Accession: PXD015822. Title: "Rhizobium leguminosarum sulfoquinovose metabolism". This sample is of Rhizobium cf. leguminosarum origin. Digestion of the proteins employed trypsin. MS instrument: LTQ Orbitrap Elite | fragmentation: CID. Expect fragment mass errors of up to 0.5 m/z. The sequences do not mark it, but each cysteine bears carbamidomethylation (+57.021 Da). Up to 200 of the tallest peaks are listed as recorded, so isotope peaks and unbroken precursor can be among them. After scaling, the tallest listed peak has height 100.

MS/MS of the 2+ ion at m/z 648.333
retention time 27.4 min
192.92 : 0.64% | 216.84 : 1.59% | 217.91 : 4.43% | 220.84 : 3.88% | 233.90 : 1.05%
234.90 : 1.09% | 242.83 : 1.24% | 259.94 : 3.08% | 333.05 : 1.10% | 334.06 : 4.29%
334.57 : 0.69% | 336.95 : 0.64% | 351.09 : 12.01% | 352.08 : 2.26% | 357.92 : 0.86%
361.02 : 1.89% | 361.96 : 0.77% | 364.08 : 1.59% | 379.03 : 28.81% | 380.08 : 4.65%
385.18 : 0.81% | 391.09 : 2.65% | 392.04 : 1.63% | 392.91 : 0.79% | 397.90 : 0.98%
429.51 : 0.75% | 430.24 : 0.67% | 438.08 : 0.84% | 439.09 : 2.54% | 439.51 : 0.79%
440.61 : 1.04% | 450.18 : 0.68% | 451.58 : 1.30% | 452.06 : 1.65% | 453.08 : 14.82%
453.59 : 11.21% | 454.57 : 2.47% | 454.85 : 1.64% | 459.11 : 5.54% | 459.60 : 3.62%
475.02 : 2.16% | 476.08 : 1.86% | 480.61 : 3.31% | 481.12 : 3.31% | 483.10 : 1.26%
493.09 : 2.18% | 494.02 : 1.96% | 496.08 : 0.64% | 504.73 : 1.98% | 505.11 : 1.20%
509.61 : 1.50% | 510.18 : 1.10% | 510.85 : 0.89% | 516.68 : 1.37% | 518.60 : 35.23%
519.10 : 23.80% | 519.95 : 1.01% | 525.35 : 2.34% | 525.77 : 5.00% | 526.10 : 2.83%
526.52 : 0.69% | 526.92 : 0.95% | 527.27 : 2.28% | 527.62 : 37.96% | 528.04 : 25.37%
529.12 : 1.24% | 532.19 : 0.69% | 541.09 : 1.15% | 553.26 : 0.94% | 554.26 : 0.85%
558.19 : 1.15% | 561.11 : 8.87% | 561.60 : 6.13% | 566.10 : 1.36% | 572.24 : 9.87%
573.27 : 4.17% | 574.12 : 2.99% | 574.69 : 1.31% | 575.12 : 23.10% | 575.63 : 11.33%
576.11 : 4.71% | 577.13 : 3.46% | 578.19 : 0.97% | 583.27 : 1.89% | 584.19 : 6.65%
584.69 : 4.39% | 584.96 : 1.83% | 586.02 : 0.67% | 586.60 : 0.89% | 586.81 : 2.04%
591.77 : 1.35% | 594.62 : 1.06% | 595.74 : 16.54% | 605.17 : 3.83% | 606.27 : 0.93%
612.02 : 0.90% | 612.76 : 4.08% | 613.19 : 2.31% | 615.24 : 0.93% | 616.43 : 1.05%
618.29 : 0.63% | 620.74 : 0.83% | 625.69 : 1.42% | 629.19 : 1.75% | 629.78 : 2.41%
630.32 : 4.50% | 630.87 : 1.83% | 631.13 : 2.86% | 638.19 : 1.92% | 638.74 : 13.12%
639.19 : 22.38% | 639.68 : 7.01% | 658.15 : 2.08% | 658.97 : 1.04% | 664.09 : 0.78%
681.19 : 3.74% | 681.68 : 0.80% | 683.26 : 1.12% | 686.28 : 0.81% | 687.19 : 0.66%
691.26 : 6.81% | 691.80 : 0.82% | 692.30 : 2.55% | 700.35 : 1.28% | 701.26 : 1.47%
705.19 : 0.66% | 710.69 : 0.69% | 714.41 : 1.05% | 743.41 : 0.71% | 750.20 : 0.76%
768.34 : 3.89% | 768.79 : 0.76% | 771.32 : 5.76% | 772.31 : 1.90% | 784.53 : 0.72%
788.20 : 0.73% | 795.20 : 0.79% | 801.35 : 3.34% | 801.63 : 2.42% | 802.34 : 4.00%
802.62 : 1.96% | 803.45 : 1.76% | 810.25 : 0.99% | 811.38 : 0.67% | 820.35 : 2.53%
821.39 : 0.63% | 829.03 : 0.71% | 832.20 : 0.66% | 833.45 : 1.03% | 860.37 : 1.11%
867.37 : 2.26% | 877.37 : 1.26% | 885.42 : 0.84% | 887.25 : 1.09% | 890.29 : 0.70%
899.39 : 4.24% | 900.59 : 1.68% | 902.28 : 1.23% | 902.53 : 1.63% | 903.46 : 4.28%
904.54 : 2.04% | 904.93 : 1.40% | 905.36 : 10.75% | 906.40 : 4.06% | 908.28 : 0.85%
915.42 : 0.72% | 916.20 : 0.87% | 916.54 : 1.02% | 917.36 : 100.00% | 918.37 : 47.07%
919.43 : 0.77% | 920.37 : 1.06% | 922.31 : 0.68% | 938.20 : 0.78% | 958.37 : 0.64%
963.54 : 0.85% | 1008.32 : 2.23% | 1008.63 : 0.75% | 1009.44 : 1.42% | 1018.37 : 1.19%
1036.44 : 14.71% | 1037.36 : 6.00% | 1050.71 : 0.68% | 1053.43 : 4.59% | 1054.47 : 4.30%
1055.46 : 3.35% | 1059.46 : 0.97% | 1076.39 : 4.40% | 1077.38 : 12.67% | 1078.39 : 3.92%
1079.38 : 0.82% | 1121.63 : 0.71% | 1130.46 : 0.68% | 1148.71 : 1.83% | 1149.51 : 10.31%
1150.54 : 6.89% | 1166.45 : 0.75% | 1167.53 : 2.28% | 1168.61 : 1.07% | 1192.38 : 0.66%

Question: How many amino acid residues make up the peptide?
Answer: It has 11 residues.

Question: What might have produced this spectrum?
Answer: AGIHPEYHMIK, secure

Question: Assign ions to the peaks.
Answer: a4 (351.09) | b4 (379.03) | b4 13C (380.08) | y3 (391.09) | b8++ (453.08) | b9++ (518.60) | y8++ (527.62) | b10++ or y9-H2O++ (575.12) | y9++ (584.19) | b6 (605.17) | b6 13C (606.27) | y10++ (612.76) | prec-H2O++ (639.19) | y5 (691.26) | b7 (768.34) | y6-H2O (802.34) | y6 (820.35) | y6 13C (821.39) | y7-H2O (899.39) | y7-H2O 13C (900.59) | b8 (905.36) | b8 13C (906.40) | y7 (917.36) | y7 13C (918.37) | b9 or y8-H2O (1036.44) | b10 (1149.51) | y9 (1167.53) | y9 13C (1168.61)

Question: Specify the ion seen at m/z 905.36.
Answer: The annotation at m/z 905.36 is b8, which stands for the first 8 residues (AGIHPEYH), charge 1+.